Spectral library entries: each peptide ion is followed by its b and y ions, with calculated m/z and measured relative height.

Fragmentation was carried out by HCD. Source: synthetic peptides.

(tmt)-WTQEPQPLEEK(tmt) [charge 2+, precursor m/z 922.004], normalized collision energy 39
376.276 ... 98 y1 / 416.250 ... 100 b1 / 422.753 ... 3 y5++ / 505.318 ... 56 y2
517.297 ... 49 b2 / 634.361 ... 31 y3 / 645.356 ... 51 b3 / 774.398 ... 67 b4
844.498 ... 85 y5 / 871.451 ... 8 b5 / 999.510 ... 17 b6 / 1069.609 ... 36 y7
1198.652 ... 3 y8 / 1209.646 ... 2 b8

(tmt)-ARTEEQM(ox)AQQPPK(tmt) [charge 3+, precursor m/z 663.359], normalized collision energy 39
229.158 ... 2 b2++ / 237.168 ... 11 y2++ / 285.694 ... 19 y3++ / 301.207 ... 2 b1
344.203 ... 6 b4++ / 376.276 ... 77 y1 / 408.724 ... 16 b5++ / 457.308 ... 2 b2
472.754 ... 29 b6++ / 473.328 ... 100 y2 / 522.789 ... 3 y7++ / 546.271 ... 15 b7++
570.381 ... 76 y3 / 581.790 ... 6 b8++ / 586.818 ... 1 y8++ / 645.819 ... 7 b9++
687.399 ... 4 b4 / 698.440 ... 2 y4 / 709.848 ... 2 b10++ / 816.441 ... 11 b5
826.498 ... 1 y5 / 897.536 ... 1 y6 / 944.500 ... 12 b6 / 1091.535 ... 2 b7
1162.572 ... 2 b8 / 1290.631 ... 2 b9

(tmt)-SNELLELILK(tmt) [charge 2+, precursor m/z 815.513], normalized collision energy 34
317.202 ... 24 b1 / 376.276 ... 100 y1 / 431.245 ... 17 b2 / 489.360 ... 78 y2
560.288 ... 57 b3 / 602.444 ... 41 y3 / 673.372 ... 47 b4 / 715.528 ... 42 y4
786.456 ... 42 b5 / 844.570 ... 33 y5 / 915.498 ... 54 b6 / 957.655 ... 24 y6
1028.583 ... 38 b7 / 1070.739 ... 13 y7 / 1141.667 ... 30 b8 / 1199.781 ... 3 y8
1254.751 ... 13 b9 / 1313.824 ... 4 y9

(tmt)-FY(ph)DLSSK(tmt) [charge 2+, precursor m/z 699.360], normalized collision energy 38
376.276 ... 34 y1 / 377.239 ... 33 b1 / 463.308 ... 34 y2 / 550.340 ... 45 y3
620.268 ... 14 b2 / 663.424 ... 71 y4 / 735.295 ... 100 b3 / 778.451 ... 19 y5
848.379 ... 20 b4 / 935.411 ... 9 b5 / 1021.480 ... 20 y6

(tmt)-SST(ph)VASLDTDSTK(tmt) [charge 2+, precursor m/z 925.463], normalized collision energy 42
317.202 ... 61 b1 / 376.276 ... 60 y1 / 404.234 ... 25 b2 / 564.355 ... 100 y3
585.248 ... 4 b3 / 679.382 ... 19 y4 / 755.354 ... 3 b5 / 780.430 ... 38 y5
895.457 ... 14 y6 / 1008.541 ... 6 y7 / 1095.573 ... 10 y8 / 1166.610 ... 9 y9
1265.679 ... 5 y10

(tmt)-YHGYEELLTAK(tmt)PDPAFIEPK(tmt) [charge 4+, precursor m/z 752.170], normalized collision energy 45
237.168 ... 11 y2++ / 265.650 ... 20 b2++ / 294.161 ... 22 b3++ / 358.231 ... 1 y4++
375.692 ... 16 b4++ / 376.276 ... 47 y1 / 393.234 ... 21 b1 / 440.214 ... 39 b5++
473.328 ... 100 y2 / 504.735 ... 55 b6++ / 530.292 ... 17 b2 / 561.277 ... 9 b7++
587.314 ... 37 b3 / 602.371 ... 12 y3 / 715.455 ... 5 y4 / 750.377 ... 13 b4
862.524 ... 4 y5 / 879.420 ... 15 b5 / 882.490 ... 8 b11++ / 886.522 ... 1 y12++
988.530 ... 7 b13++ / 1008.462 ... 24 b6 / 1030.613 ... 7 y7 / 1121.547 ... 10 b7
1234.631 ... 4 b8 / 1242.693 ... 2 y9 / 1406.715 ... 2 b10

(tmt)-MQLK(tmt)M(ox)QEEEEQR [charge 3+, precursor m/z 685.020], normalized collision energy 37
175.119 ... 100 y1 / 303.178 ... 93 y2 / 361.211 ... 28 b1 / 432.220 ... 31 y3
480.309 ... 57 b4++ / 489.269 ... 35 b2 / 561.263 ... 28 y4 / 602.353 ... 20 b3
682.378 ... 9 b7++ / 690.305 ... 30 y5 / 746.899 ... 20 b8++ / 782.896 ... 7 y10++
811.420 ... 19 b9++ / 819.348 ... 17 y6 / 846.925 ... 9 y11++ / 875.941 ... 26 b10++
939.971 ... 13 b11++ / 947.406 ... 13 y7

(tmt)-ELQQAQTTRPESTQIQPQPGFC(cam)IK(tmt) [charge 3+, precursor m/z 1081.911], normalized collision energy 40
359.213 ... 80 b1 / 376.276 ... 77 y1 / 472.297 ... 40 b2 / 475.770 ... 7 y6++
489.360 ... 28 y2 / 600.355 ... 42 b3 / 643.357 ... 7 b9++ / 649.390 ... 37 y3
728.414 ... 37 b4 / 756.404 ... 7 b11++ / 796.459 ... 19 y4 / 799.451 ... 26 b5
799.920 ... 2 b12++ / 850.444 ... 6 b13++ / 853.480 ... 17 y5 / 914.474 ... 25 b14++
927.510 ... 25 b6 / 950.533 ... 100 y6 / 971.016 ... 11 b15++ / 980.014 ... 5 y15++
1028.557 ... 10 b7 / 1035.045 ... 15 b16++ / 1083.571 ... 3 b17++ / 1129.605 ... 10 b8
1147.601 ... 6 b18++ / 1175.644 ... 23 y8 / 1285.706 ... 6 b9 / 1511.802 ... 4 b11
1598.834 ... 3 b12 / 1827.940 ... 2 b14

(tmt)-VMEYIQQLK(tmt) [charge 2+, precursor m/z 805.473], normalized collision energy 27
329.239 ... 100 b1 / 376.276 ... 97 y1 / 460.279 ... 48 b2 / 489.360 ... 49 y2
589.322 ... 71 b3 / 617.418 ... 37 y3 / 745.477 ... 80 y4 / 752.385 ... 56 b4
858.561 ... 40 y5 / 865.469 ... 60 b5 / 993.528 ... 43 b6 / 1021.624 ... 58 y6
1121.586 ... 37 b7 / 1150.667 ... 26 y7 / 1234.670 ... 34 b8 / 1281.707 ... 63 y8

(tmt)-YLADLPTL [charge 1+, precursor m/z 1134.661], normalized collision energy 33
233.150 ... 2 y2 / 330.202 ... 8 y3 / 393.234 ... 25 b1 / 506.318 ... 19 b2
577.355 ... 12 b3 / 692.382 ... 100 b4 / 805.466 ... 21 b5 / 902.518 ... 1 b6

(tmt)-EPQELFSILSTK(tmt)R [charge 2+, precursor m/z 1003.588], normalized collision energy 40
175.119 ... 24 y1 / 359.213 ... 100 b1 / 456.266 ... 6 b2 / 532.377 ... 5 y2
584.324 ... 12 b3 / 633.424 ... 6 y3 / 713.367 ... 25 b4 / 720.457 ... 14 y4
824.485 ... 28 y12++ / 826.451 ... 14 b5 / 833.541 ... 11 y5 / 946.625 ... 7 y6
1033.657 ... 21 y7 / 1060.551 ... 10 b7 / 1180.725 ... 19 y8 / 1293.809 ... 18 y9
1422.852 ... 7 y10 / 1647.963 ... 39 y12

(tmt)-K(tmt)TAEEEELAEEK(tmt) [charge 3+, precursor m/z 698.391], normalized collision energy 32
294.218 ... 5 b1++ / 344.742 ... 5 b2++ / 376.276 ... 26 y1 / 380.260 ... 8 b3++
444.781 ... 19 b4++ / 505.318 ... 32 y2 / 509.303 ... 23 b5++ / 573.824 ... 35 b6++
587.428 ... 3 b1 / 634.361 ... 41 y3 / 638.345 ... 100 b7++ / 694.887 ... 55 b8++
705.398 ... 51 y4 / 730.406 ... 31 b9++ / 759.513 ... 1 b3 / 794.927 ... 13 b10++
818.482 ... 17 y5 / 859.448 ... 6 b11++ / 888.555 ... 3 b4 / 947.525 ... 8 y6
1017.598 ... 3 b5 / 1076.567 ... 4 y7 / 1146.641 ... 3 b6 / 1205.610 ... 3 y8
1275.683 ... 4 b7